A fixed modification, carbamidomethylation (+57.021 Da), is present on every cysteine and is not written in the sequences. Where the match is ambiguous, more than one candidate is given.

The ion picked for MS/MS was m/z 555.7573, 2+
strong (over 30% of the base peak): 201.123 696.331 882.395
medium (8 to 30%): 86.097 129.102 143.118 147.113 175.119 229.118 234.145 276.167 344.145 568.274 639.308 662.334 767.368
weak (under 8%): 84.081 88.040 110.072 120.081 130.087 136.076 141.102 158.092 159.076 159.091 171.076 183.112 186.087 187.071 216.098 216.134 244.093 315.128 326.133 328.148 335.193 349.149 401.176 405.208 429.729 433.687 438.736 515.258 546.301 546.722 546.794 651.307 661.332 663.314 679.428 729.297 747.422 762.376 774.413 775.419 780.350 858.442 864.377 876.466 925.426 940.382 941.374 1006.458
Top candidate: DLDAGAYETR 99%
PTMs: none
Formula: C46H71N13O19
Monoisotopic mass: 1109.4989 Da
Mass error: +1.0 ppm
Cleavages seen: 8 of 9
Protein: Ig-like domain-containing protein (PSYICH_LOCUS13804, A0A9P0GKQ7)
Residues the ladder does not order: D1-L2
Annotated peaks: y1 +R = 175.119 | y2 +T = 276.167 | y3 +E = 405.208 | y4 +Y = 568.274 | y5 +A = 639.308 | y6 +G = 696.331 | y7 +A = 767.368 | y8 +D = 882.395 | b2 +DL = 229.118 | b3 +D = 344.145 | y1-NH3 = 158.092 | y8-H2O = 864.377 | b3-H2O = 326.133 | a1 = 88.040 | a2 = 201.123 | int DA-CO = 159.076 | int DA = 187.071 | int DAG = 244.093 | int DAGA = 315.128 | immonium L/I = 86.097 | immonium Y = 136.076
Likely interfering peptide: REDLFITSK, charge 2, m/z 554.80; its peaks: y1 = 147.113 | y2 = 234.145 | y3 = 335.193 | b3 = 401.176 | b5 = 661.332 | b6 = 774.413

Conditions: The material is from Psylliodes chrysocephalus. Sample details: material: whole body, adult females (pool of 4). Digested with trypsin. The spectra come from Q Exactive, and fragmentation was by HCD.